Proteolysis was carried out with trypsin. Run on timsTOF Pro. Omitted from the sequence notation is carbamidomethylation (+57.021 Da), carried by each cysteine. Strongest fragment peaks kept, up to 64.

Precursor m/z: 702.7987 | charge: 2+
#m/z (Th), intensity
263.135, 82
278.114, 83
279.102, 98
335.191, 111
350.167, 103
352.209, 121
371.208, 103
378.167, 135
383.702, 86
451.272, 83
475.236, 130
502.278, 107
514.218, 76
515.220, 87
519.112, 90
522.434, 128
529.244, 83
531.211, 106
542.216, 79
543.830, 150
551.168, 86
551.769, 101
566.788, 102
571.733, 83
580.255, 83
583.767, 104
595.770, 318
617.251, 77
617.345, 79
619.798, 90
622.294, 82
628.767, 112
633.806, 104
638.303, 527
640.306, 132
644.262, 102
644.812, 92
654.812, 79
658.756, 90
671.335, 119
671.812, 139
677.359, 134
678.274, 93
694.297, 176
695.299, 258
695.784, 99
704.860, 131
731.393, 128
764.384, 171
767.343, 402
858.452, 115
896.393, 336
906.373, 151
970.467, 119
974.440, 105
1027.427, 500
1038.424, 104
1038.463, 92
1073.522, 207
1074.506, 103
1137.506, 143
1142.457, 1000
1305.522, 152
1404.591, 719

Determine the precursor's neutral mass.
1403.583 Da, calculated as (m/z − 1.00728) × 2.

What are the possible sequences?
1. VYDMEEYYHR (confidence 0.99)

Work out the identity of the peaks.
y8 1142.457
parent 1404.591
y4 638.303
y7 1027.427
y5 767.343
y6 896.393
y9 1305.522
b3 378.167
y3 475.236
a3 350.167
y9-H2O++ 644.262
y8++ 571.733
b2 263.135
y7++ 514.218

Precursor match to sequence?
Calculation gives m/z 702.7981, hence an error of +0.9 ppm.

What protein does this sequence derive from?
Pro-cathepsin H (ctsh, A0A060YPS5, Oncorhynchus mykiss), residues 38 to 47 (not unique: other genes encoding it, 2).